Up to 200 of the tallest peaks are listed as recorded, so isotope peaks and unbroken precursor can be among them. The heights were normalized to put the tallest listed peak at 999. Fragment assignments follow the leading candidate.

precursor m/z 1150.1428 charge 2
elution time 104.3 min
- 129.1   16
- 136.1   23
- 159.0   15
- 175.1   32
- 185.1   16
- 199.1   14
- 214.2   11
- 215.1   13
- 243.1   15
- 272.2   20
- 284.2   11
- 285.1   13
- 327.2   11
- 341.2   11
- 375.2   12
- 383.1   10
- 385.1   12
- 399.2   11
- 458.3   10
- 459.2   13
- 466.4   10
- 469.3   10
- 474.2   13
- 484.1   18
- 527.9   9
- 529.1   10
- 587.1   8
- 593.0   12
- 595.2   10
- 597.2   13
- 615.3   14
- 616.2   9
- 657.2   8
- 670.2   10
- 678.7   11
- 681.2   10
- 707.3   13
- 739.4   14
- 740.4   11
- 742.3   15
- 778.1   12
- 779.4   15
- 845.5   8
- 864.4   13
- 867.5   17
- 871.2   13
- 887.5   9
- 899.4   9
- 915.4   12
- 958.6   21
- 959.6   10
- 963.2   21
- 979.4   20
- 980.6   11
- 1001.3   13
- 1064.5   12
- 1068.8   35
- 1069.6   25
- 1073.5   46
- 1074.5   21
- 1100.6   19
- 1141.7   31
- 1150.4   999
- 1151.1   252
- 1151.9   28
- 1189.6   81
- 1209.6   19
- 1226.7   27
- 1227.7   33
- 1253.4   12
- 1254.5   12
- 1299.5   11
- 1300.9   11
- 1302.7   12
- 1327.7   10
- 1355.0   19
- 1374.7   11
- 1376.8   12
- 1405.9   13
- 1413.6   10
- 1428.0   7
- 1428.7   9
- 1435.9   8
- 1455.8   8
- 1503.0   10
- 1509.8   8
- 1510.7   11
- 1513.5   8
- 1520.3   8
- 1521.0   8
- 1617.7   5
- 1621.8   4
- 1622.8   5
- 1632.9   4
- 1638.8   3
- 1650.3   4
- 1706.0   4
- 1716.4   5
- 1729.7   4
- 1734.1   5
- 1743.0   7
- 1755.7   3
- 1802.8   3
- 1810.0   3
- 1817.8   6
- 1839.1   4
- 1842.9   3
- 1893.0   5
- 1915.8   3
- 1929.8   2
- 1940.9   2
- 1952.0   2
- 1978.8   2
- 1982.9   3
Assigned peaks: 175.1 (y1) | 458.3 (y4) | 1226.7 (y11) | 1638.8 (y15) | 1068.8 (y20 2+) | 845.5 (b8) | 958.6 (b9) | 1073.5 (b10) | 1428.7 (b13) | 779.4 (b14 2+) | 1209.6 (y11-NH3) | 1621.8 (y15-NH3) | 1734.1 (y16-H2O) | 474.2 (b4-NH3) | 959.6 (b9 isotope) | 1074.5 (b10 isotope)
Best candidate: YGNRGLALLDLIEEGNLGLIR
Confidence in the match: 90%
Formula: C102H171N29O31; Bond coverage: 9 of 20; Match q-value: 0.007; Observed mass: 2298.271 Da; Order not fixed by the main ion series: G2-L6, A7-L8, L11-E13, G15-L17, G18-I20

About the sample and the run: The peptides result from digestion with trypsin. MS2 spectra: HCD, acquired on Orbitrap Fusion. MS2 resolution: low (0.5 m/z tolerance).